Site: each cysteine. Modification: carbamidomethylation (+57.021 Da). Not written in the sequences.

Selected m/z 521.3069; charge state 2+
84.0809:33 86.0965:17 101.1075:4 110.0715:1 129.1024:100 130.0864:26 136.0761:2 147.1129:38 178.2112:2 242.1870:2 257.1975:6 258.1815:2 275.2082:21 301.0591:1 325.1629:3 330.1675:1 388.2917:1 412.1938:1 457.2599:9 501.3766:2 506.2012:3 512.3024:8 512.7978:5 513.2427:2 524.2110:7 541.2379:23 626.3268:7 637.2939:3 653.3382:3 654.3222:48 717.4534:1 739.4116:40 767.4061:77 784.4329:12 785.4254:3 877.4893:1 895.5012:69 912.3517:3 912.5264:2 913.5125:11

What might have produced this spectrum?
LFLS(+79.97)ILKK (highly likely)

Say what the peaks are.
- imm K-NH3, 84.0809
- imm L/I, 86.0965
- imm K, 101.1075
- y_1-H2O, 129.1024
- y_1-NH3, 130.0864
- y_1, 147.1129
- LK internal, 242.1870
- y_2-H2O, 257.1975
- y_2-NH3, 258.1815
- y_2, 275.2082
- y_3, 388.2917
- y_4, 501.3766
- precursor-H2O 2+, 512.3024
- precursor-NH3 2+, 512.7978
- a_4, 513.2427
- b_4, 541.2379
- a_5, 626.3268
- b_5, 654.3222
- a_6, 739.4116
- b_6, 767.4061
- b_7-H2O, 877.4893
- b_7, 895.5012

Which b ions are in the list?
b4, b5, b6 and b7.